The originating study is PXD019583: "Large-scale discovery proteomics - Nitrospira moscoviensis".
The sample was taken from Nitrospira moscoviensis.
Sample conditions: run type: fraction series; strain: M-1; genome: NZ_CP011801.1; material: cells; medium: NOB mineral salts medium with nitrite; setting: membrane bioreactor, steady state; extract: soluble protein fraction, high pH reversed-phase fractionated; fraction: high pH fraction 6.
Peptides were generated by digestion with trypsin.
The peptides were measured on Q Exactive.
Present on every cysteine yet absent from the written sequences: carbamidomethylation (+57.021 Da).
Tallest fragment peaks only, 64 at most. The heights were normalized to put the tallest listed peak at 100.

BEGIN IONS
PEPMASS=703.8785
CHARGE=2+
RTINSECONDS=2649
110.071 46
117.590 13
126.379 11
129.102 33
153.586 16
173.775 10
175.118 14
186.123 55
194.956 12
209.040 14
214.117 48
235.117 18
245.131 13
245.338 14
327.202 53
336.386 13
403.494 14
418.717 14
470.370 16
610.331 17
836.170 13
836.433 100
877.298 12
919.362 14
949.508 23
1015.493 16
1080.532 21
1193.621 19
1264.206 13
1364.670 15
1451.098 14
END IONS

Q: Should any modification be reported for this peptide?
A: Modifications to report: none.

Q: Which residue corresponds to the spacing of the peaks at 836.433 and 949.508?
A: The residue matching the gap of 113.075 is leucine or isoleucine (L/I), residue mass 113.084.

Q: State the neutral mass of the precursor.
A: Mass (neutral) 1405.742 Da, computed as (m/z − 1.00728) × 2.

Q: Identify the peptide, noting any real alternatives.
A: NVLMLPEHAVQR
Reliability: 99%

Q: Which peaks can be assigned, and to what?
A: 110.071 is Imm-H; 175.118 is y1+; 186.123 is a2+; 214.117 is b2+; 245.131 is int. LM; 327.202 is b3+; 418.717 is y7++; 610.331 is y5+; 836.433 is y7+; 949.508 is y8+; 1193.621 is y10+

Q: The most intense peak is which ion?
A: For m/z 836.433, the assignment is y7+: the last 7 residues (PEHAVQR), charge 1+.

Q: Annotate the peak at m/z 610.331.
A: Assignment for m/z 610.331: y5+, i.e. the last 5 residues (HAVQR), charge 1+.

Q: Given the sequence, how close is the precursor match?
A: m/z (calc) = 703.8823; error = -5.4 ppm.